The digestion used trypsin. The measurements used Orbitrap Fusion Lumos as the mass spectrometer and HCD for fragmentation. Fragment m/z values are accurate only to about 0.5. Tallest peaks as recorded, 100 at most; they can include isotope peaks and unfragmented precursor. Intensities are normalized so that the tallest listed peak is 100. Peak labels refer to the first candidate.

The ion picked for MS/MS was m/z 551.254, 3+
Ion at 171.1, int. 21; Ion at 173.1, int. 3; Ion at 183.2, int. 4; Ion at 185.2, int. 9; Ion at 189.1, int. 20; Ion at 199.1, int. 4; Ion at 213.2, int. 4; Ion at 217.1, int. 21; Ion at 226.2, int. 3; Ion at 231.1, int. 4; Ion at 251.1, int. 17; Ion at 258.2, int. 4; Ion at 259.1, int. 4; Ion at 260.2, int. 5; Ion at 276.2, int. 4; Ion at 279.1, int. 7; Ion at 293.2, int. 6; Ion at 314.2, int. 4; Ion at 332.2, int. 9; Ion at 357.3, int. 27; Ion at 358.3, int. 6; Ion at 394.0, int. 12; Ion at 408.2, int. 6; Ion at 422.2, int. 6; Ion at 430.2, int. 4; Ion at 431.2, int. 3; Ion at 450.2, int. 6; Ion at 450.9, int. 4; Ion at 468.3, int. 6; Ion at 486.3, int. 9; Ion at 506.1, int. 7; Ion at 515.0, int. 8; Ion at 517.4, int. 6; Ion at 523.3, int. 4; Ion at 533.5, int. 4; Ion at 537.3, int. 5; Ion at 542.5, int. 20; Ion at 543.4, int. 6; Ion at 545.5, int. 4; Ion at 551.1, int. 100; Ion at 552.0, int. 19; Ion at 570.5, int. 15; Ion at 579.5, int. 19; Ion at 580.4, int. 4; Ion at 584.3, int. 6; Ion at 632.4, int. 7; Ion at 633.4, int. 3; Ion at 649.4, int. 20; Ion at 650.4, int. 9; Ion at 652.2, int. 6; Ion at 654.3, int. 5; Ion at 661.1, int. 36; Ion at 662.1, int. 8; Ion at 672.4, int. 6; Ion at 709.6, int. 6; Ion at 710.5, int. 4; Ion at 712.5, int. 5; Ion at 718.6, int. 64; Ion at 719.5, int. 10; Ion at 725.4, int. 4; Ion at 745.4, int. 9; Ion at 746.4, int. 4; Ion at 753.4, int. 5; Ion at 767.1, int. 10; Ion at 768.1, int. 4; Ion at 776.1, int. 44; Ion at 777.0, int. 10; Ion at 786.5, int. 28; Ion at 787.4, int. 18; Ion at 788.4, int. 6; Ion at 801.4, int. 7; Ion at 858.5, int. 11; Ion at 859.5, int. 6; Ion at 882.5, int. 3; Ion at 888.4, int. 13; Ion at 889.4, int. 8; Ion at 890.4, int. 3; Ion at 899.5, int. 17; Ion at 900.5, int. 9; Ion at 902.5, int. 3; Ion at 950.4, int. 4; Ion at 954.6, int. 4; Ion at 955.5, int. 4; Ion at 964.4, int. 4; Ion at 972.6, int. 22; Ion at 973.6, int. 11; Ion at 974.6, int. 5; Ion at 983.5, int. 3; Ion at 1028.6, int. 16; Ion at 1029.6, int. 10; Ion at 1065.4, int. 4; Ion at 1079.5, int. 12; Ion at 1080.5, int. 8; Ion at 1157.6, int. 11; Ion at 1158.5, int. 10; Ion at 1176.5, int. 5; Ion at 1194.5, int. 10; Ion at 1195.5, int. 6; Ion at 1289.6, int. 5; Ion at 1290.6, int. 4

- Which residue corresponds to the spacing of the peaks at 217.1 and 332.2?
  A residue mass of 115.0, that of aspartate (D), matches the observed gap of 115.1.

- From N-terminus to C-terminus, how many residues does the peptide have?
  13 residues in total.

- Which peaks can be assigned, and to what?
  718.6 (y11++); 776.1 (y12++); 661.1 (y10++); 786.5 (y6); 357.3 (y3); 217.1 (b2); 649.4 (y5); 189.1 (a2); 579.5 (y9++); 787.4 (y6 13C); 899.5 (y7); 1028.6 (y8); 570.5 (y9-H2O++); 394.0 (y6++); 1157.6 (y9); 1029.6 (y8 13C); 1158.5 (y9 13C); 332.2 (b3); 650.4 (y5 13C); 900.5 (y7 13C); 486.3 (y4); 515.0 (y8++); 632.4 (y5-NH3); 468.3 (y4-H2O); 358.3 (y3 13C); 450.2 (y7++); 709.6 (y11-H2O++); 260.2 (y2); 314.2 (b3-H2O); 199.1 (b2-H2O); 882.5 (y7-NH3); 633.4 (y5-NH3 13C)

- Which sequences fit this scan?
  TDDYEELHYEPIK
Probability correct: 0.99
Competing matches: nothing close